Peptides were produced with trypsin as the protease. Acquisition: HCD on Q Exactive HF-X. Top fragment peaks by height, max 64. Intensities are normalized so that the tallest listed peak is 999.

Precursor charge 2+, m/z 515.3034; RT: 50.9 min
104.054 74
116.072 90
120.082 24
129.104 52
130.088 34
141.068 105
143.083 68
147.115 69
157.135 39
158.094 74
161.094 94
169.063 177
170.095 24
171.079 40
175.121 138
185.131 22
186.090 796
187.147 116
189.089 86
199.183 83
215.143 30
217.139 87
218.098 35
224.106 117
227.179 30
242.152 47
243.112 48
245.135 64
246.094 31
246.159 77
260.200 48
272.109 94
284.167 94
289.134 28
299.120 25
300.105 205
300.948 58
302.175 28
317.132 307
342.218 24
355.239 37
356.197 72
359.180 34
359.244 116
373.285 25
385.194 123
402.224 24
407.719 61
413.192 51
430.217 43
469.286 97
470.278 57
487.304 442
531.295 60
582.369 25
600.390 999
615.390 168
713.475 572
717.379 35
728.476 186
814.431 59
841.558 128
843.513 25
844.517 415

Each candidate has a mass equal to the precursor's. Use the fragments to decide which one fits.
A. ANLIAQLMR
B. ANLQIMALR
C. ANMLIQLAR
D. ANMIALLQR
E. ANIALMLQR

Answer: C
Number of matched b and y ions: 3 for A, 4 for B, 10 for C, 7 for D and 3 for E.

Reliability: secure, 99%
Marked peaks: y5 = 600.39; b2 = 186.09; y6 = 713.48; y4 = 487.30; y7 = 844.52; b3 = 317.13; b3-NH3 = 300.11; b2-NH3 = 169.06; y1 = 175.12; y3 = 359.24; ML-CO internal = 217.14; LI-CO internal = 199.18; y2 = 246.16; a2 = 158.09; imm(M) = 104.05; ML internal = 245.14; y4-NH3 = 470.28; b4-NH3 = 413.19; IQ internal = 242.15; b4 = 430.22; LA-CO internal = 157.14; LIQ internal = 355.24; NM-CO internal = 218.10; NML internal = 359.18; NM internal = 246.09; LI internal = 227.18; a3 = 289.13; b3-H2O = 299.12; a4 = 402.22; y3-NH3 = 342.22; LA internal = 185.13
Likely interfering peptide: STLINQIIK (2+), giving y1 = 147.12; b2 = 189.09; y2 = 260.20; b3 = 302.18; y3 = 373.29; y5 = 615.39; y6 = 728.48; y7 = 841.56